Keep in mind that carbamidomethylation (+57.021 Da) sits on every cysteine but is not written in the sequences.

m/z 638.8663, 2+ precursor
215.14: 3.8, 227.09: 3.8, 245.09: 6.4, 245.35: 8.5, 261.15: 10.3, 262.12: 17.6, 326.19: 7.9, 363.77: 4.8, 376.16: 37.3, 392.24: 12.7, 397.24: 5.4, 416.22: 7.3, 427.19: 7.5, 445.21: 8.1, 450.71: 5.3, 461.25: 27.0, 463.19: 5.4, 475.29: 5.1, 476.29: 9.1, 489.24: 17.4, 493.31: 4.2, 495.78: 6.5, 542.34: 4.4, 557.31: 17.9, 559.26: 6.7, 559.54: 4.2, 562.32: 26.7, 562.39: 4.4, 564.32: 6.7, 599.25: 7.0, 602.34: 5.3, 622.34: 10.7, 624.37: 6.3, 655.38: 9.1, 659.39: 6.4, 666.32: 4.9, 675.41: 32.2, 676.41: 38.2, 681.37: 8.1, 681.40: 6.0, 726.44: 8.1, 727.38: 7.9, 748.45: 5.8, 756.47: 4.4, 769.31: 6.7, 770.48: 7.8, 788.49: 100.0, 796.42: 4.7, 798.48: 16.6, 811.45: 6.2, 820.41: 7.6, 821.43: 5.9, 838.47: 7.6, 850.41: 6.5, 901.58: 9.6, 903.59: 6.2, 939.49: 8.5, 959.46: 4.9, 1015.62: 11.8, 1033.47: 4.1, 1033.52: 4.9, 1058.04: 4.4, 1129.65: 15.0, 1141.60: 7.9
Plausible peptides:
1. FNNIIISLTNK, 99%
Mods: none | Elemental formula: C58H97N15O17 | Calculated mass: 1275.7187 Da | Error: -0.5 ppm | Cleavages seen: 8 of 10 | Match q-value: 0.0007 | Precursor neutral mass: 1275.718 Da | Order not fixed by the main ion series: L8-T9, N10-K11
Peak assignments: y2 at 261.15, y4 at 475.29, y5 at 562.32, y6 at 675.41, y7 at 788.49, y8 at 901.58, y9 at 1015.62, y10 at 1129.65, b2 at 262.12, b3 at 376.16, b4 at 489.24, b5 at 602.34, y7-H2O at 770.48, b2-NH3 at 245.09, a4 at 461.25, internal SLTN at 416.22

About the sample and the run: Species of origin: Flavobacterium johnsoniae. Recorded for this sample: medium: CYE medium. The sample was digested using trypsin. Tandem mass spectra were obtained on timsTOF Pro.